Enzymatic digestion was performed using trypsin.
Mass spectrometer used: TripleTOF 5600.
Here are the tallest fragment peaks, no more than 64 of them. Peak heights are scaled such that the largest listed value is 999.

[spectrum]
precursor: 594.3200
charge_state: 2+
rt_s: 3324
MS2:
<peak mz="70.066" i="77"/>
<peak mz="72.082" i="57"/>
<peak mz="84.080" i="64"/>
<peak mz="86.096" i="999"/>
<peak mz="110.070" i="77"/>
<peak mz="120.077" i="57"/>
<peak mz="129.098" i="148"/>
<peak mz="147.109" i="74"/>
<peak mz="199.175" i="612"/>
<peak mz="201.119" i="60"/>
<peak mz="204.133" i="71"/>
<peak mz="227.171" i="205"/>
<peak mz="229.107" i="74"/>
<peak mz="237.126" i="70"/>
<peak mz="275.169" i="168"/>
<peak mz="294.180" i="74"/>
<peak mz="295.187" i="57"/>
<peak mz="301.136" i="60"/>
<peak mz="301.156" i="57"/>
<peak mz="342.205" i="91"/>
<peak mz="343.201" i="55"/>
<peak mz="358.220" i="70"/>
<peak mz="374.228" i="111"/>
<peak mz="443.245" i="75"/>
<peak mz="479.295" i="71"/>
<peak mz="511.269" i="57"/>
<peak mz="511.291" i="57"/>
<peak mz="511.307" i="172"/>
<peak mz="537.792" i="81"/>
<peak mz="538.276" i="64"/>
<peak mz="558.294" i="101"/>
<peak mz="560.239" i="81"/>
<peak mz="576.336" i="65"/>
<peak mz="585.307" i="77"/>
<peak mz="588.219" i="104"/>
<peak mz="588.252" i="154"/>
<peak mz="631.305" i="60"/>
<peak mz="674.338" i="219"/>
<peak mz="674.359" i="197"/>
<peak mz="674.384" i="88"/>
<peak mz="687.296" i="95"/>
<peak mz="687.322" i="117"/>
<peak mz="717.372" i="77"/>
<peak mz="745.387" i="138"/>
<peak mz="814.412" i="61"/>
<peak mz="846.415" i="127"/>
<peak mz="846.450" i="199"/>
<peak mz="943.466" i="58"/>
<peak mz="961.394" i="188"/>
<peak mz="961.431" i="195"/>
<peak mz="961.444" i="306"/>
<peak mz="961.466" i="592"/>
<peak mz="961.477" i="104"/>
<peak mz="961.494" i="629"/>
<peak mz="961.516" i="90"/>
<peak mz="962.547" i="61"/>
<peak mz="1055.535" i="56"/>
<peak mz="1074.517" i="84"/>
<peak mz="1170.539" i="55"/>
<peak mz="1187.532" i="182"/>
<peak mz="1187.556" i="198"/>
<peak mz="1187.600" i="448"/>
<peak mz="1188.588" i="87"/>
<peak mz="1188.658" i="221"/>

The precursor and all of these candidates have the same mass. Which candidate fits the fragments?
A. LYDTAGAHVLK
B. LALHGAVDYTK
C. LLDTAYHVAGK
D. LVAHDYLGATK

Pick C, LLDTAYHVAGK.

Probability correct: 0.99
Assigned peaks:
| m/z | ion |
|---|---|
| 86.10 | immonium L/I |
| 199.18 | a2 |
| 227.17 | b2 |
| 846.45 | y8 |
| 674.36 | y6 |
| 511.31 | y5 |
| 275.17 | y3 |
| 129.10 | y1-H2O |
| 745.39 | y7 |
| 374.23 | y4 |
| 961.48 | y9 |
| 342.21 | b3 |
| 1074.52 | y10 |
| 537.79 | y10^2 |
| 110.07 | immonium H |
| 585.31 | precursor-H2O^2 |
| 443.25 | b4 |
| 147.11 | y1 |
| 204.13 | y2 |
| 84.08 | immonium K-NH3 |
| 814.41 | b7 |
| 943.47 | y9-H2O |
| 72.08 | immonium V |